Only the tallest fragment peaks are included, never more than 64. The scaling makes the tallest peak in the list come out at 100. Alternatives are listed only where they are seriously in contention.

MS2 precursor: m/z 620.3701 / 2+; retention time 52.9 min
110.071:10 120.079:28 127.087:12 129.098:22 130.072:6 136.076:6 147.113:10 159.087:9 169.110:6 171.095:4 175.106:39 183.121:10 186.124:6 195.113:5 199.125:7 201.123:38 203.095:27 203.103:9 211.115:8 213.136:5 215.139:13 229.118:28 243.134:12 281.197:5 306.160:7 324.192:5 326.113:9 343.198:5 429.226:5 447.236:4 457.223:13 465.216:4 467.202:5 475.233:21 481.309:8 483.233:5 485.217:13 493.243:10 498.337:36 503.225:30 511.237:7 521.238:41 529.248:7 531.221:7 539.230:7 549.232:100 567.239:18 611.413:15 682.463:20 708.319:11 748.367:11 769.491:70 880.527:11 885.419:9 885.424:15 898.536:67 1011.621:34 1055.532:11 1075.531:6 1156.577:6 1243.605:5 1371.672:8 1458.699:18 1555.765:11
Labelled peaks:
498.34: y4+
611.41: y5+
682.46: y6+
769.49: y7+
898.54: y8+
1011.62: y9+
229.12: b2+
481.31: y4-NH3+
880.53: y8-H2O+
324.19: b3-H2O+
201.12: a2+
Top candidate: EVIESALPLLR
Estimated confidence: near certain, 99%
Elemental formula: C56H98N14O17
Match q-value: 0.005
Neutral mass: 1238.726 Da
Probably mixed in: AMVPSGASTGIHEALEMR (3+, m/z 619.64): y2+ 306.16, y6+ 748.37, y7+ 885.42, y9+ 1055.53, y10+ 1156.58, y11+ 1243.61, y13+ 1371.67, y14+ 1458.70

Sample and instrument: The proteins had been digested by trypsin.